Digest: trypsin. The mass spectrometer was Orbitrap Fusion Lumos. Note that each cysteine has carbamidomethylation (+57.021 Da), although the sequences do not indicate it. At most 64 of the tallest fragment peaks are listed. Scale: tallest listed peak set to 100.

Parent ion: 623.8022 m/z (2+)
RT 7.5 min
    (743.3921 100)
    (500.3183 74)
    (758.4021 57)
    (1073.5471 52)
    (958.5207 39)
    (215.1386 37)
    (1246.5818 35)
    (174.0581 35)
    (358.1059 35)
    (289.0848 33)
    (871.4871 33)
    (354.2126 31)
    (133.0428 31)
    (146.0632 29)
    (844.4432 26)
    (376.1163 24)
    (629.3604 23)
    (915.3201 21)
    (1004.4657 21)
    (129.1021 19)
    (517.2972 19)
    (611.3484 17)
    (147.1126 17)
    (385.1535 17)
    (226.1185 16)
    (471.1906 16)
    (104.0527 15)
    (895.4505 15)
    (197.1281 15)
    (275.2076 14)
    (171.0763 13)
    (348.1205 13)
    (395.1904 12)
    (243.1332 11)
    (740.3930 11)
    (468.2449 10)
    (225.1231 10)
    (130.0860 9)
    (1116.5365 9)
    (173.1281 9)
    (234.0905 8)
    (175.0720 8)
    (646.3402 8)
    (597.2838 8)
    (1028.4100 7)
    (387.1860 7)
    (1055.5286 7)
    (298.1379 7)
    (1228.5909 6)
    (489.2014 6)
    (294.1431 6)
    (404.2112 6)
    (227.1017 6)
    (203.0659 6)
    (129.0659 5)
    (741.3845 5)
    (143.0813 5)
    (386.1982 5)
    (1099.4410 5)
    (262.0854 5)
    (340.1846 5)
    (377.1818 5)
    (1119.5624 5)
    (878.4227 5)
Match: [Acetyl]-MDSLEEPQKK [low, 50%]; alternatively [Acetyl]-MDSIEEPQKK [low, 50%]
Peak identities, assuming the first:
* 104.0527 = Imm-M
* 129.1021 = y1-H2O+
* 130.0860 = y1-NH3+
* 146.0632 = a1+
* 147.1126 = y1+
* 174.0581 = b1+
* 175.0720 = int(DS-CO)
* 203.0659 = int(DS)
* 215.1386 = int(LE-CO)
* 225.1231 = int(LE-H2O)
* 226.1185 = int(PQ)
* 227.1017 = int(EP)
* 243.1332 = int(LE)
* 275.2076 = y2+
* 289.0848 = b2+
* 348.1205 = a3+
* 354.2126 = int(PQK)
* 358.1059 = b3-H2O+
* 376.1163 = b3+
* 471.1906 = b4-H2O+
* 489.2014 = b4+
* 500.3183 = y4+
* 611.3484 = y5-H2O+
* 629.3604 = y5+
* 740.3930 = y6-H2O+
* 758.4021 = y6+
* 871.4871 = y7+
* 958.5207 = y8+
* 1055.5286 = y9-H2O+
* 1073.5471 = y9+